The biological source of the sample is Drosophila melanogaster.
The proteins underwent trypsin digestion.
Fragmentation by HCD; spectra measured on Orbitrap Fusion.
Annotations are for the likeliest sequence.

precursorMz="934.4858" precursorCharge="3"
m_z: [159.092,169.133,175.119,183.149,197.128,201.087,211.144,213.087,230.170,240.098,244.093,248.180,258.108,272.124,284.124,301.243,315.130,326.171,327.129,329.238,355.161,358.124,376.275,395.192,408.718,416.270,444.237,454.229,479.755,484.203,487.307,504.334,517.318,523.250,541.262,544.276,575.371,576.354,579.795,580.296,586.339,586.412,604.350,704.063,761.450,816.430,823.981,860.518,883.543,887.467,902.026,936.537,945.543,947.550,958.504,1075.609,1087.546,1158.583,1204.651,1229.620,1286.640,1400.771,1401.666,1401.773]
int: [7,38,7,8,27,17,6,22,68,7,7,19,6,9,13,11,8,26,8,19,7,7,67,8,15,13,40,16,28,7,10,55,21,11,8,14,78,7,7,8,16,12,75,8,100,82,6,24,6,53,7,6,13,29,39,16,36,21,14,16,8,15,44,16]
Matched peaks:
376.275 → y1
504.334 → y2
575.371 → y3
761.450 → y4
860.518 → y5
947.550 → y6
1075.609 → y7
1204.651 → y8
1400.771 → y10
329.238 → b1
416.270 → b2
517.318 → b3
604.350 → b4
816.430 → b6
887.467 → b7
958.504 → b8
1087.546 → b9
1158.583 → b10
1229.620 → b11
1286.640 → b12
1401.666 → b13
487.307 → y2-NH3
586.339 → b4-H2O
301.243 → a1
576.354 → a4
169.133 → PV-CO internal
197.128 → PV internal
201.087 → AE internal
213.087 → PD internal
240.098 → EQ-H2O internal
244.093 → AGD internal
258.108 → EQ internal
272.124 → AAE internal
284.124 → PDA internal
315.130 → AAGD internal
326.171 → PVE internal
355.161 → PDAA internal
454.229 → PVEQ internal
484.203 → PDAAE internal
541.262 → PVEQS internal
159.092 → immonium W
230.170 → intact tag
1401.773 → y10 M+1
Candidates, best first:
  (+229.16)-VSTSPDAAEAAGDPVEQSVWAQK(+229.16) (almost certain)
Modifications: a TMT 6/10/11-plex tag on the N-terminus and a TMT 6/10/11-plex tag on K23; Elemental formula: C116[13C]8H195N29[15N]2O42; Cleavages seen: 20 of 22; Measured neutral mass: 2800.436 Da; Residues the ladder does not order: P5-D6, P14-V15